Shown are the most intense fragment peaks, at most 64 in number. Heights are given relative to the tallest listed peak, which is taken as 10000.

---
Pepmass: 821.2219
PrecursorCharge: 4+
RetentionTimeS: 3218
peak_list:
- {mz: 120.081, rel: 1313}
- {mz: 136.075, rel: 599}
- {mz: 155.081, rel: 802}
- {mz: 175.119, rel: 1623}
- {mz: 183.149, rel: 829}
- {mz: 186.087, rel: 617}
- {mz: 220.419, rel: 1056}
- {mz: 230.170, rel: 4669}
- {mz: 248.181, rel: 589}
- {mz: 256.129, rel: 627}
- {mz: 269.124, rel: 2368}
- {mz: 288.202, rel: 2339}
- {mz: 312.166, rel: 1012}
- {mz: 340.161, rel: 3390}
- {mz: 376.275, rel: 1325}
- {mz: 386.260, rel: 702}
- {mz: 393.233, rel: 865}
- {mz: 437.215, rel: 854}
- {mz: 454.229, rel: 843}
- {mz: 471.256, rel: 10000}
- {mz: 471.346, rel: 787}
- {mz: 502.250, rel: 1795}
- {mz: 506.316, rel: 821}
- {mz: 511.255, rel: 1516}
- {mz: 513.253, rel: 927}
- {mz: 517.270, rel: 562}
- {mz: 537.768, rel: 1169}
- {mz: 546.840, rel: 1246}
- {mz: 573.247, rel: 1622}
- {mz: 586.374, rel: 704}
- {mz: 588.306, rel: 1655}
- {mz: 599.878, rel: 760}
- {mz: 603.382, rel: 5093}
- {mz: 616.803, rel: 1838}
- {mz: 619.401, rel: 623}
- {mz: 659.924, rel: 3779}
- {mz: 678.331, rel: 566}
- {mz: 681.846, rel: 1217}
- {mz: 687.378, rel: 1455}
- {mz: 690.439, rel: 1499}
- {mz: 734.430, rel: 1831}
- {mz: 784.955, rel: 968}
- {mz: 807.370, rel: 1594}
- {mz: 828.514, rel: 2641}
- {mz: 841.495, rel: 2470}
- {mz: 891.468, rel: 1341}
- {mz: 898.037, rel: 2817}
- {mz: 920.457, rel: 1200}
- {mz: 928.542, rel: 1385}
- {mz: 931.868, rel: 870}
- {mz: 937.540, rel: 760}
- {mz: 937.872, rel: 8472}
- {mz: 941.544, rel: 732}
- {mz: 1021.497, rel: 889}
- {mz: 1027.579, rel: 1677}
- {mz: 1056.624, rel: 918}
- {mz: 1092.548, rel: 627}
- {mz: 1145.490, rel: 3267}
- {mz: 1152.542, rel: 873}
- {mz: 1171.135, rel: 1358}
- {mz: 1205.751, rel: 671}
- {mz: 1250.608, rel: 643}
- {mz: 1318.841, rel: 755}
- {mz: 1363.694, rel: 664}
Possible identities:
1. (tmt)-YILAPVGVRPGDTLLSGDTADIK(tmt)PGNAL | 0.99
PTMs: a TMT 6/10/11-plex tag on the N-terminus and a TMT 6/10/11-plex tag on K23 | Monoisotopic mass: 3280.8437 Da | Error: +4.5 ppm | Share of listed intensity explained: 48% | Bond coverage: 14 of 27 | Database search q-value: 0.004 | From protein: Large ribosomal subunit protein uL2 (rplB, A0A6P1ZCN1) | Location: 103-130 | Organism: Oceanidesulfovibrio marinus | Precursor neutral mass: 3280.858 Da | Cleavage: one end was not made by the enzyme | Residues the ladder does not order: P5-R9, P10-D12, S16-D18, T19-A20, P24-L28
Peaks accounted for: 471.256 y5, 937.872 b23+++, 230.170 cleaved tag, 340.161 int PGNA, 898.037 b15++, 828.514 y6, 841.495 b14++, 269.124 int PGN, 734.430 b12++, 1027.579 b18++, 690.439 b4, 1171.135 b21++, 784.955 b13++, 1056.624 y8, 393.233 b1, 454.229 y5-NH3, 506.316 b2, 599.878 b9++, 586.374 int DIK(tmt), 619.401 b3, 136.075 immonium Y

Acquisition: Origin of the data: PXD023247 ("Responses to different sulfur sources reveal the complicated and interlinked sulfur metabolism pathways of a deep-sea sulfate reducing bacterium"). Sample from Oceanidesulfovibrio marinus. Experimental condition: run type: fraction series; strain: CS1; material: cells. The digestion used trypsin. Peptides were fragmented with HCD and the spectra were recorded on Q Exactive Plus.